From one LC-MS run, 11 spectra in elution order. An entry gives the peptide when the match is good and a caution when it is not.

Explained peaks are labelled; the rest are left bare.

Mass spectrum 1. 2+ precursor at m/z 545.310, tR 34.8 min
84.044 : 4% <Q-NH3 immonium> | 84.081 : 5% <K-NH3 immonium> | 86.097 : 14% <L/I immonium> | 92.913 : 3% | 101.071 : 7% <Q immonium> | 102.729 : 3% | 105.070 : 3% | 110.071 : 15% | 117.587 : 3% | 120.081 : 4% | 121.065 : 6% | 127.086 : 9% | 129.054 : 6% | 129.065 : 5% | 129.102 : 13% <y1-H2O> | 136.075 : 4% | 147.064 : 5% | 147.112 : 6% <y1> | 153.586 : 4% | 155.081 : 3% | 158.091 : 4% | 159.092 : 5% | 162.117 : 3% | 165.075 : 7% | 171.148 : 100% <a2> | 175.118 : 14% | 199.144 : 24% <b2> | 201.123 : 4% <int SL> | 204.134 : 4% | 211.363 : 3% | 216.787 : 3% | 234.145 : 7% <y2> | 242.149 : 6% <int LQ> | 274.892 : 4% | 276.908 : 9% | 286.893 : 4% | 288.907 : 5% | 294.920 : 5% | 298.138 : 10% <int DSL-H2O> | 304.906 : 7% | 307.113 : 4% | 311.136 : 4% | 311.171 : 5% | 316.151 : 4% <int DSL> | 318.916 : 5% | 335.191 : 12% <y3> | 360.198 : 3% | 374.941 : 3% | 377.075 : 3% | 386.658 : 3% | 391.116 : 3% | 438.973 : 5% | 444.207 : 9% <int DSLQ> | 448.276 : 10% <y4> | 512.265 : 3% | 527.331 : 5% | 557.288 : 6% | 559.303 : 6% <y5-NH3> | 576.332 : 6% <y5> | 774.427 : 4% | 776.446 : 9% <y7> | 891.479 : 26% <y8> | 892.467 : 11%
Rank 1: VVDSLQLTSK - high
Modified residues: none
Cleavages seen: 7 of 9
Protein match: Peroxiredoxin (bcp3, A0A0K2GCR5)
Protein's organism: Nitrospira moscoviensis
Precursor neutral mass: 1088.605 Da

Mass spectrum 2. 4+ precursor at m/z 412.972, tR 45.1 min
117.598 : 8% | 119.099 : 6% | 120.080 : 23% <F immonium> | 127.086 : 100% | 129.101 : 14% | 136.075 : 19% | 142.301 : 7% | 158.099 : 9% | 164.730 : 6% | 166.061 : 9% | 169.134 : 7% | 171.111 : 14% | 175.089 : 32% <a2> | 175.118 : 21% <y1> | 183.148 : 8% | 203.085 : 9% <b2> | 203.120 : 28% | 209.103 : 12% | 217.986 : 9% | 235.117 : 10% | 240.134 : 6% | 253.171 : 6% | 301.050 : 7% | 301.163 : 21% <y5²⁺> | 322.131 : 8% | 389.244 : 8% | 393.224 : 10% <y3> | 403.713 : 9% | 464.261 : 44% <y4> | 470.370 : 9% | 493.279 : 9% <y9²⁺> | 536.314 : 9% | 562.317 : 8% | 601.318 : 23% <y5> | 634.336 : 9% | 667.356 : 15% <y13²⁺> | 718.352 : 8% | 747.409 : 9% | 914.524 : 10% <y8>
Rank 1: AMLGGPHATLVHAAFR - high
Modified residues: none
Cleavages seen: 8 of 15
Protein match: Uncharacterized protein (NITMOv2_3516, A0A0K2GG38)
Protein's organism: Nitrospira moscoviensis
Precursor neutral mass: 1647.859 Da

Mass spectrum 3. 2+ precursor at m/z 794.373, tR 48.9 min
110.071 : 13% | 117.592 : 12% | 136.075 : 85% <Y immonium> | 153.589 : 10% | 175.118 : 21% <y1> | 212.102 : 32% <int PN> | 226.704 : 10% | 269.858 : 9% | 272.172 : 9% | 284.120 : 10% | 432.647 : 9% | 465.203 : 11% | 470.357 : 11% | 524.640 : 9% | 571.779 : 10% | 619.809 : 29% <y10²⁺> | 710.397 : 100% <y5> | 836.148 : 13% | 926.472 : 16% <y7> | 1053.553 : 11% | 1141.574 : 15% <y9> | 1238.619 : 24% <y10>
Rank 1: ADYPNTTDPFKYR - fairly high
Modified residues: none
Cleavages seen: 5 of 12
Protein match: Cyanate hydratase (cynS, A0A0K2GAS4)
Protein's organism: Nitrospira moscoviensis
Precursor neutral mass: 1586.731 Da

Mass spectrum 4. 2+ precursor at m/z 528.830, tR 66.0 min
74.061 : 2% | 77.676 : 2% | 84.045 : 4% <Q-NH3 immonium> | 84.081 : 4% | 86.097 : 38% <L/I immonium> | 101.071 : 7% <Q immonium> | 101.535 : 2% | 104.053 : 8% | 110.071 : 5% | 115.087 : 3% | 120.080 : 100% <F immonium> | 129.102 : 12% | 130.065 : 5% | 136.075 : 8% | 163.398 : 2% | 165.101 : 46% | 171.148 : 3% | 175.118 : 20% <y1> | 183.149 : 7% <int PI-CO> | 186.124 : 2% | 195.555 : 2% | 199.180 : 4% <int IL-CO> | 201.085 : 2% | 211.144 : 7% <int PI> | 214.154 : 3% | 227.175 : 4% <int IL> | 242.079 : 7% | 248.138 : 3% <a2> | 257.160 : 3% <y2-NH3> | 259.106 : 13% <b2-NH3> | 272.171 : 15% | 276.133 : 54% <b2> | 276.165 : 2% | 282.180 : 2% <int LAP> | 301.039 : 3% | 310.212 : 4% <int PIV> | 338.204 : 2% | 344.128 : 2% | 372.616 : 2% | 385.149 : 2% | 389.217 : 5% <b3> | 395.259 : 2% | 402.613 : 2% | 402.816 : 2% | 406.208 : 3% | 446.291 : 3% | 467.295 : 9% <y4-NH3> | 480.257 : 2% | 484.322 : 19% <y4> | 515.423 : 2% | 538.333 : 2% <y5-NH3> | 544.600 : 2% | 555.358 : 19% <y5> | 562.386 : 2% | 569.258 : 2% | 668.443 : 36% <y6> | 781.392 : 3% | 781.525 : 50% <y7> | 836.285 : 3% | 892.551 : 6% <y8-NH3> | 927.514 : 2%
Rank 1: FQILAPIVR - high
Modified residues: none
Cleavages seen: 5 of 8
Protein match: UvrABC system protein A (uvrA, A0A0K2G7P1)
Protein's organism: Nitrospira moscoviensis
Precursor neutral mass: 1055.645 Da

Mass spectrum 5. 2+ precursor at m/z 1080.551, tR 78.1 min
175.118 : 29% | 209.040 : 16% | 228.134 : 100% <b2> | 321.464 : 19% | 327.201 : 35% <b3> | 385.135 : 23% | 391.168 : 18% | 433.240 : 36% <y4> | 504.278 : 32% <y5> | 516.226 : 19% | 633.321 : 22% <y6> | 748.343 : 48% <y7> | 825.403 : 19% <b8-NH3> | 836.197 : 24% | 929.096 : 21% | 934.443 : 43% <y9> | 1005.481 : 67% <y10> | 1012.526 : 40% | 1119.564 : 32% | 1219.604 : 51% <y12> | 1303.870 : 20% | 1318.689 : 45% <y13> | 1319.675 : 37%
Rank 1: INVEDTGIVTIASVDEASAQK - high
Modified residues: none
Cleavages seen: 10 of 20
Protein match: Polyribonucleotide nucleotidyltransferase (pnp, A0A0K2GJQ2)
Protein's organism: Nitrospira moscoviensis
Precursor neutral mass: 2159.087 Da

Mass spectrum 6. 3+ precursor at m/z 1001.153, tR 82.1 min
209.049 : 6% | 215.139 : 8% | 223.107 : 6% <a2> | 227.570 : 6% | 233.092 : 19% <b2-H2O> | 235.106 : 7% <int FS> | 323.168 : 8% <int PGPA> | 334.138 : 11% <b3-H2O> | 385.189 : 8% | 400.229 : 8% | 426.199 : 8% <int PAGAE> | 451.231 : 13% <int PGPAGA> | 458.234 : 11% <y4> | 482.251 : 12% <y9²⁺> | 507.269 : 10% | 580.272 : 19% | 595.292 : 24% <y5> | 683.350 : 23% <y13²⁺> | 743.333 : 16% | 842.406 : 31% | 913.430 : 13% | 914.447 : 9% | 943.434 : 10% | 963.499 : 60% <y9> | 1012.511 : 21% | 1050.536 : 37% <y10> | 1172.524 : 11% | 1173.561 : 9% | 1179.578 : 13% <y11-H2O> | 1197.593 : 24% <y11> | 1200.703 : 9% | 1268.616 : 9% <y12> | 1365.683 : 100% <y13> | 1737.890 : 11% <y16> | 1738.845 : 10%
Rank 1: YSTPGPAGAEYVAVC[+57.0215]LPAFSPATVHRDPA - fairly high
Modified residues: carbamidomethylation on C15
Cleavages seen: 8 of 28
Protein match: Cupin (NITMOv2_4099, A0A0K2GHS6)
Protein's organism: Nitrospira moscoviensis
Precursor neutral mass: 3000.437 Da

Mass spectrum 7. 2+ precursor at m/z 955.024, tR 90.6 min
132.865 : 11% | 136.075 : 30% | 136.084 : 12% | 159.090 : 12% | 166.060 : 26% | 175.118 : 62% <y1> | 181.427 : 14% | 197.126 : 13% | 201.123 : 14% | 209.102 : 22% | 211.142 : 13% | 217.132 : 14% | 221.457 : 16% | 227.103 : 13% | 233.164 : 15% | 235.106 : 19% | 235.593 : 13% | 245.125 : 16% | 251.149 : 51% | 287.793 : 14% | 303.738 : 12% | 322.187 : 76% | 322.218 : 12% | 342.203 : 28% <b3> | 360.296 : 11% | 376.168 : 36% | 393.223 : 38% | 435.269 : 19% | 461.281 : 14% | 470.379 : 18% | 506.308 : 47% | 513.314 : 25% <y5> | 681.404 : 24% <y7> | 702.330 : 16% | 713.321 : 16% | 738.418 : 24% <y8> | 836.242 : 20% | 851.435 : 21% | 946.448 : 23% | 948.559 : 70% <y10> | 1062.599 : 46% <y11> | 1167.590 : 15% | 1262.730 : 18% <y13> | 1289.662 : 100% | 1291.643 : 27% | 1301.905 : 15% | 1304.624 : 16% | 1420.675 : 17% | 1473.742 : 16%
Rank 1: LIDFSASINPLGPAPGALR - fairly high
Modified residues: none
Cleavages seen: 8 of 18
Protein match: threonine-phosphate decarboxylase (cobD, A0A0K2GBD4)
Protein's organism: Nitrospira moscoviensis
Precursor neutral mass: 1908.033 Da

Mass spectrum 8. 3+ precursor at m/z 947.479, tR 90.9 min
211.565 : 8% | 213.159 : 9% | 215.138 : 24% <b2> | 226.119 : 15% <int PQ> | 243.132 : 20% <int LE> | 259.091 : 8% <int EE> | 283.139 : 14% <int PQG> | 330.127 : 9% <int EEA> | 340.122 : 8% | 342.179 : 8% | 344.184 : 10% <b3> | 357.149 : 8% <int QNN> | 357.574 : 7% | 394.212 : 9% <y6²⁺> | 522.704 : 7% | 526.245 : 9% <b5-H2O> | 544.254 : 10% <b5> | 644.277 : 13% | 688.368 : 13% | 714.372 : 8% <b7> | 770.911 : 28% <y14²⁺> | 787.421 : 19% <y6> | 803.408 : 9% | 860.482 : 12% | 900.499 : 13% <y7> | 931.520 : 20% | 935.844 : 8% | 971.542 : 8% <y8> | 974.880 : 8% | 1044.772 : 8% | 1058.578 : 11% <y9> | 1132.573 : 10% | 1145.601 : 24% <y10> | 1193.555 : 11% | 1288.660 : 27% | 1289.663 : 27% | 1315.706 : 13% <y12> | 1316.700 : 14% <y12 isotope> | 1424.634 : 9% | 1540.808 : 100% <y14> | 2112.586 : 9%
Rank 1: TLEEAIGMQNNVPQGLSSALFTNHLR - fairly high
Modified residues: none
Cleavages seen: 11 of 25
Protein match: aldehyde dehydrogenase (NAD(+)) (NITMOv2_4411, A0A0K2GIL8)
Protein's organism: Nitrospira moscoviensis
Precursor neutral mass: 2839.415 Da

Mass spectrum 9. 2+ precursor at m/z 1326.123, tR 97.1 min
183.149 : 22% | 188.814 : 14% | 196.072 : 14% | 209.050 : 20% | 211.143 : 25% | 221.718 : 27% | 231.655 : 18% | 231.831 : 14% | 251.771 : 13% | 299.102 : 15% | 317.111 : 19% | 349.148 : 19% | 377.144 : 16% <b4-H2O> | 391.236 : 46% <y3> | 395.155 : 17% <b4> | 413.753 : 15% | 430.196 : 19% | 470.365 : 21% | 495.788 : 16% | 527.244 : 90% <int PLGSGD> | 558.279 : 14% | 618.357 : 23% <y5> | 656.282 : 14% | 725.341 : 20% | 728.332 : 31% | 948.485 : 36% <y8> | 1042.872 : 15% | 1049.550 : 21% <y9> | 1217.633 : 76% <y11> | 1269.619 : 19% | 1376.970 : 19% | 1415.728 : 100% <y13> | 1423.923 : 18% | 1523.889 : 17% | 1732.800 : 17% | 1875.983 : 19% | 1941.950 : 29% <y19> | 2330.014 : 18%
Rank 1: GSSYWEPLGSGDPTPATSGWQVMIK - fairly high
Modified residues: none
Cleavages seen: 8 of 24
Protein match: Plastocyanin-like domain-containing protein (NITMOv2_3660, A0A0K2GHG0)
Protein's organism: Nitrospira moscoviensis
Precursor neutral mass: 2650.231 Da

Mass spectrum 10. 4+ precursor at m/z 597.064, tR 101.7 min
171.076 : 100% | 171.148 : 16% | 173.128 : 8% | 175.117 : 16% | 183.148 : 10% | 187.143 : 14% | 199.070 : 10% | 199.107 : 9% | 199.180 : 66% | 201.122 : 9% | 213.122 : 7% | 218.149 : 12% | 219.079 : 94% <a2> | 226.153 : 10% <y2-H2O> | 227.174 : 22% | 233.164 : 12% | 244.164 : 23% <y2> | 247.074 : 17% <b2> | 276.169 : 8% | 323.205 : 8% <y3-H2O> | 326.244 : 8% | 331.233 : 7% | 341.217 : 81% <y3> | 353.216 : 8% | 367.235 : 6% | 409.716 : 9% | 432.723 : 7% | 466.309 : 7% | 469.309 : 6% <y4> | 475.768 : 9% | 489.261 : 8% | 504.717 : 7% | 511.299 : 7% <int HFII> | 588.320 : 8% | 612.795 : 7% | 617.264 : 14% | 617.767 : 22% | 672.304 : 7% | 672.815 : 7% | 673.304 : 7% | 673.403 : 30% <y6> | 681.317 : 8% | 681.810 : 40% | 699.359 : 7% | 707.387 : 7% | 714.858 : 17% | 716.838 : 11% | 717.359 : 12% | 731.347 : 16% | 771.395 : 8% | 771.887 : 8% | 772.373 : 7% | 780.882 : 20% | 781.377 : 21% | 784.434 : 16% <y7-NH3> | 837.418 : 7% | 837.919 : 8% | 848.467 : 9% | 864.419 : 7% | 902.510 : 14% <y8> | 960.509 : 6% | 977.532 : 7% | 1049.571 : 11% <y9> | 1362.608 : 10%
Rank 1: DMESLIHHFIIFTQGFKPPK - fairly high
Modified residues: none
Cleavages seen: 7 of 19
Protein match: NADH-quinone oxidoreductase, subunits C and D (nuoCD, A0A0K2G8R0)
Protein's organism: Nitrospira moscoviensis
Precursor neutral mass: 2384.227 Da

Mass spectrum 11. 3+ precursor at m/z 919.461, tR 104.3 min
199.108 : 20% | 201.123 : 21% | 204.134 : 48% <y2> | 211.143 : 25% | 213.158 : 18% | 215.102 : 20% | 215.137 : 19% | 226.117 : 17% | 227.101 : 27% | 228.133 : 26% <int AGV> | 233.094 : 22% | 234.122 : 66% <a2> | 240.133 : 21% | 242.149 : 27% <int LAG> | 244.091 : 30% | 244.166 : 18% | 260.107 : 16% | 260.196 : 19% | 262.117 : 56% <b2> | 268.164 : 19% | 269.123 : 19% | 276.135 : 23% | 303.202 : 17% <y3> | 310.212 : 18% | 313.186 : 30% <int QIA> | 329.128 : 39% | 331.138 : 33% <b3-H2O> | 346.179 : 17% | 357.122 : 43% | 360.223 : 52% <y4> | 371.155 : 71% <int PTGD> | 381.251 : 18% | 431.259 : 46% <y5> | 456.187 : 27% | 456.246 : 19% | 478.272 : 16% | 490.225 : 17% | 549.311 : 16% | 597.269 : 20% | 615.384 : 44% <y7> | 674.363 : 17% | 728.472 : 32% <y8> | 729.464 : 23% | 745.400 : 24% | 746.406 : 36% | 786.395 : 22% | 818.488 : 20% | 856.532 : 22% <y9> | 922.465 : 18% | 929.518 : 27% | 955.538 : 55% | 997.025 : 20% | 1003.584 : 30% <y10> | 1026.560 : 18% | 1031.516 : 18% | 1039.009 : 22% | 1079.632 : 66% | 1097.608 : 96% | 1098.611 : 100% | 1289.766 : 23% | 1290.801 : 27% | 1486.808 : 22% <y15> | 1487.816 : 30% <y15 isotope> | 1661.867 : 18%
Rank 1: NFSFGPM[+15.9949]MQITPTGDLFQIALAGVGK - low; or NFSFGPMM[+15.9949]QITPTGDLFQIALAGVGK - low
Protein match: Outer membrane protein beta-barrel domain-containing protein (NITMOv2_0393, A0A0K2G7H8)
Protein's organism: Nitrospira moscoviensis
Precursor neutral mass: 2755.361 Da

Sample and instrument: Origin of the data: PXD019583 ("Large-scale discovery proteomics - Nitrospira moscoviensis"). Organism: Nitrospira moscoviensis. Sample details: run type: fraction series; strain: M-1; genome: NZ_CP011801.1; material: cells; medium: NOB mineral salts medium with nitrite; setting: membrane bioreactor, steady state; extract: soluble protein fraction, high pH reversed-phase fractionated; fraction: high pH fraction 8. Peptides were produced with trypsin as the protease. The data come from Q Exactive.